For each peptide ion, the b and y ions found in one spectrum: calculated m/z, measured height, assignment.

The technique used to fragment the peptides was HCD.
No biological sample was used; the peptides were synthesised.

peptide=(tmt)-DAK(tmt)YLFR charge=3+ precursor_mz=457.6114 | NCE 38
175.119;0.86 [y1]
322.187;0.09 [y2]
345.197;0.29 [b1]
387.250;0.56 [b3++]
416.234;0.06 [b2]
435.271;0.07 [y3]
468.781;1.00 [b4++]
478.300;0.05 [y5++]
513.819;0.68 [y6++]
525.323;0.68 [b5++]
598.335;0.21 [y4]
598.858;0.32 [b6++]
936.555;0.01 [b4]

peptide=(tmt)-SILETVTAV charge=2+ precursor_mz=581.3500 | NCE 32
118.086;0.10 [y1]
189.123;0.27 [y2]
290.171;0.09 [y3]
317.202;0.03 [b1]
430.286;0.13 [b2]
543.370;0.26 [b3]
672.413;0.78 [b4]
773.461;1.00 [b5]
872.529;0.31 [b6]
973.577;0.19 [b7]

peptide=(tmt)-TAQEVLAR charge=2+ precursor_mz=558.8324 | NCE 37
175.119;1.00 [y1]
246.156;0.06 [y2]
331.218;0.15 [b1]
359.240;0.04 [y3]
402.255;0.12 [b2]
458.309;0.15 [y4]
530.314;0.24 [b3]
587.351;0.04 [y5]
659.356;0.90 [b4]
715.410;0.29 [y6]
758.425;0.68 [b5]
786.447;0.26 [y7]
871.509;0.34 [b6]
942.546;0.33 [b7]

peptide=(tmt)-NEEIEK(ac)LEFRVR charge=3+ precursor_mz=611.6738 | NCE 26
175.119;0.72 [y1]
274.187;0.20 [y2]
289.182;0.99 [y4++]
473.256;0.20 [b2]
495.298;1.00 [y7++]
507.769;0.22 [b6++]
602.298;0.78 [b3]
616.362;0.41 [y9++]
680.883;0.24 [y10++]
715.382;0.34 [b4]
780.417;0.36 [b10++]
829.951;0.58 [b11++]
844.425;0.59 [b5]
1014.531;0.22 [b6]
1256.657;0.24 [b8]

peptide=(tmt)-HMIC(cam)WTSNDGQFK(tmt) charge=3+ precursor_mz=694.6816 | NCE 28
262.176;0.02 [y2++]
367.229;0.06 [b1]
376.276;0.59 [y1]
386.196;0.37 [b4++]
412.229;0.03 [y5++]
469.251;0.03 [y6++]
479.235;0.15 [b5++]
498.270;0.15 [b2]
512.767;0.05 [y7++]
523.344;1.00 [y2]
529.759;0.16 [b6++]
563.291;0.02 [y8++]
573.275;0.04 [b7++]
611.354;0.36 [b3]
630.297;0.06 [b8++]
651.403;0.20 [y3]
656.330;0.03 [y9++]
687.810;0.25 [b9++]
708.424;0.50 [y4]
716.321;0.19 [b10++]
771.384;0.42 [b4]
780.350;0.11 [b11++]
823.451;0.25 [y5]
853.884;0.02 [b12++]
937.494;0.17 [y6]
957.464;0.23 [b5]
1024.526;0.27 [y7]
1058.511;0.16 [b6]
1125.574;0.08 [y8]
1145.543;0.05 [b7]
1259.586;0.04 [b8]
1311.653;0.02 [y9]

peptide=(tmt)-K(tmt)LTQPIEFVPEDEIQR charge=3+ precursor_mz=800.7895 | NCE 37
175.119;0.17 [y1]
294.218;0.06 [b1++]
303.178;0.04 [y2]
350.760;0.09 [b2++]
401.284;0.33 [b3++]
416.262;0.11 [y3]
443.717;0.11 [y7++]
465.313;0.98 [b4++]
513.839;0.24 [b5++]
545.304;0.37 [y4]
570.381;0.44 [b6++]
587.428;0.11 [b1]
634.903;1.00 [b7++]
660.331;0.17 [y5]
708.437;0.35 [b8++]
757.971;0.08 [b9++]
789.374;0.08 [y6]
886.427;0.97 [y7]
929.618;0.30 [b4]
985.495;0.15 [y8]
1113.625;0.03 [b15++]
1132.563;0.23 [y9]
1139.755;0.02 [b6]
1261.606;0.20 [y10]
1268.798;0.05 [b7]
1374.690;0.06 [y11]
1415.866;0.03 [b8]
1471.743;0.19 [y12]
1514.935;0.02 [b9]

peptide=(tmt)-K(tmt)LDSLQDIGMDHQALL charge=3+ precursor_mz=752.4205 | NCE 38
132.102;0.03 [y1]
245.186;0.02 [y2]
294.218;0.04 [b1++]
350.760;0.03 [b2++]
408.273;0.47 [b3++]
444.282;0.02 [y4]
451.789;0.09 [b4++]
508.331;0.12 [b5++]
572.361;0.14 [b6++]
581.341;0.02 [y5]
587.428;0.05 [b1]
629.874;1.00 [b7++]
686.416;0.20 [b8++]
700.512;0.01 [b2]
714.927;0.34 [b9++]
780.447;0.05 [b10++]
815.539;0.04 [b3]
837.960;0.51 [b11++]
902.571;0.02 [b4]
906.490;0.04 [b12++]
1015.655;0.03 [b5]
1143.714;0.01 [b6]
1258.741;0.03 [b7]

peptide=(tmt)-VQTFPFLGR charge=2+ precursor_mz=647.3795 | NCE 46
175.119;0.70 [y1]
232.140;0.20 [y2]
295.176;0.02 [y5++]
329.239;0.59 [b1]
345.224;0.12 [y3]
457.297;0.66 [b2]
492.293;0.05 [y4]
558.345;1.00 [b3]
589.346;0.38 [y5]
705.413;0.65 [b4]
736.414;0.14 [y6]
802.466;0.04 [b5]
837.462;0.08 [y7]
949.534;0.07 [b6]
965.520;0.11 [y8]

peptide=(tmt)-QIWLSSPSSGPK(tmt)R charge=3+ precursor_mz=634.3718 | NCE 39
175.119;0.27 [y1]
315.218;0.05 [y3++]
343.729;0.09 [y4++]
358.229;1.00 [b1]
387.245;0.08 [y5++]
430.761;0.01 [y6++]
471.313;0.72 [b2]
479.288;0.34 [y7++]
522.804;0.15 [y8++]
566.320;0.26 [y9++]
622.862;0.27 [y10++]
657.392;0.44 [b3]
686.451;0.05 [y4]
715.901;0.41 [y11++]
770.476;0.19 [b4]
772.443;0.28 [y12++]
773.483;0.04 [y5]
857.508;0.15 [b5]
860.515;0.05 [y6]
863.998;0.11 [b12++]
944.540;0.09 [b6]
957.568;0.24 [y7]
1044.600;0.09 [y8]
1131.632;0.21 [y9]
1244.716;0.10 [y10]
1272.679;0.02 [b10]
1430.795;0.05 [y11]
1543.879;0.02 [y12]

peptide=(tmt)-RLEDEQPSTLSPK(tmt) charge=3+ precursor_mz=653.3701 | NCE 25
237.168;0.17 [y2++]
280.684;0.07 [y3++]
314.703;0.04 [b3++]
372.216;0.45 [b4++]
376.276;0.12 [y1]
436.737;0.21 [b5++]
473.328;1.00 [y2]
479.792;0.27 [y7++]
500.767;0.54 [b6++]
549.293;0.13 [b7++]
560.361;0.70 [y3]
592.809;0.33 [b8++]
643.333;0.56 [b9++]
673.445;0.27 [y4]
699.875;0.60 [b10++]
743.391;0.84 [b11++]
774.492;0.16 [y5]
861.524;0.09 [y6]
872.468;0.05 [b5]
958.577;0.20 [y7]
1000.526;0.27 [b6]
1086.636;0.03 [y8]
1184.611;0.03 [b8]
1215.678;0.08 [y9]
1285.659;0.03 [b9]
1398.743;0.02 [b10]
1485.775;0.02 [b11]

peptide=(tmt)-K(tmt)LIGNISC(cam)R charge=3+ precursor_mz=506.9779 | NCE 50
175.119;1.00 [y1]
268.136;0.03 [y4++]
294.218;0.69 [b1++]
335.150;0.18 [y2]
350.760;0.52 [b2++]
407.302;0.30 [b3++]
422.182;0.23 [y3]
435.812;0.49 [b4++]
492.834;0.58 [b5++]
535.266;0.10 [y4]
587.428;0.22 [b1]
649.309;0.06 [y5]
700.512;0.05 [b2]
706.330;0.30 [y6]
813.596;0.02 [b3]
819.414;0.15 [y7]
870.618;0.04 [b4]
932.498;0.14 [y8]
984.661;0.10 [b5]

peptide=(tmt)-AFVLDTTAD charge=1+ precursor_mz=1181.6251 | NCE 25
301.207;0.13 [b1]
448.276;0.23 [b2]
547.344;0.52 [b3]
660.428;0.44 [b4]
775.455;1.00 [b5]
876.503;0.40 [b6]
881.425;0.04 [y8]
977.551;0.51 [b7]
1048.588;0.39 [b8]

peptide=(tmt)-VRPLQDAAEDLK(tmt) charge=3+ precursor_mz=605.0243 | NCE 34
243.174;0.03 [b2++]
245.184;0.01 [y2++]
329.239;0.02 [b1]
348.242;0.03 [b4++]
376.276;0.26 [y1]
412.271;0.06 [b5++]
469.785;1.00 [b6++]
485.340;0.03 [b2]
489.360;0.40 [y2]
505.303;0.16 [b7++]
540.822;0.15 [b8++]
604.387;0.26 [y3]
662.857;0.58 [b10++]
719.399;0.04 [b11++]
733.429;0.15 [y4]
742.917;0.09 [y11++]
804.466;0.11 [y5]
875.504;0.25 [y6]
938.562;0.05 [b6]
990.531;0.03 [y7]
1009.599;0.01 [b7]
1080.636;0.02 [b8]
1324.706;0.04 [b10]

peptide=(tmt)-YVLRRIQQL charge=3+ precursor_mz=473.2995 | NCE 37
132.102;0.37 [y1]
260.160;0.09 [y2]
381.247;0.15 [b4++]
388.219;0.02 [y3]
393.234;1.00 [b1]
407.256;0.04 [y6++]
459.298;0.26 [b5++]
463.798;0.04 [y7++]
492.302;0.87 [b2]
501.303;0.04 [y4]
513.333;0.07 [y8++]
515.840;0.65 [b6++]
579.869;0.80 [b7++]
605.386;0.20 [b3]
643.898;0.04 [b8++]
657.404;0.11 [y5]